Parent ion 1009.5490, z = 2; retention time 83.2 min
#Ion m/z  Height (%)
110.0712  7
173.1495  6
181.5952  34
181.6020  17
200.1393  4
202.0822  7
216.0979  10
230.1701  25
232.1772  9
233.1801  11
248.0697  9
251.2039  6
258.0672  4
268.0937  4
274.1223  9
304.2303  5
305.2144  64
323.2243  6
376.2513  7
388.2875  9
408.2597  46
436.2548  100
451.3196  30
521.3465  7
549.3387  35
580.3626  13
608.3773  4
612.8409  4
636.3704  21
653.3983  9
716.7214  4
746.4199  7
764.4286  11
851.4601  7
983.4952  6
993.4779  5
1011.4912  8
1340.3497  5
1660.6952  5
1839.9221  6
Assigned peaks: {"436.2548": "b1", "305.2144": "tag ion", "408.2597": "a1", "549.3387": "b2", "451.3196": "y1", "636.3704": "b3", "580.3626": "y2", "764.4286": "b4", "216.0979": "int. SQ", "274.1223": "int. C(+57.02)L", "248.0697": "int. SC(+57.02)", "1011.4912": "b6", "746.4199": "b4-H2O", "202.0822": "int. SN", "521.3465": "a2", "851.4601": "b5", "983.4952": "a6", "993.4779": "b6-H2O", "608.3773": "a3"}
Proposed peptides:
  (+304.21)-MISQSC(+57.02)LSNIEK(+304.21) - near certain
Monoisotopic mass: 2017.0833 Da
Matched intensity: 68%
Protein's organism: Mus musculus
Observed mass: 2017.083 Da
Residues the ladder does not order: L7-I10

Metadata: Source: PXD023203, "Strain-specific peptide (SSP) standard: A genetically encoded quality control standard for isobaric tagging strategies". Organism: Mus musculus. Recorded for this sample: material: liver; mixed channels: liver from 8 mouse strains (129S1/SvImJ, A/J, C57BL/6J, CAST/EiJ, NOD/ShiLtJ, NZO/HlLtJ, PWK/PhJ, WSB/EiJ). Proteins were cut into peptides with trypsin. Instrument: Orbitrap Eclipse, HCD.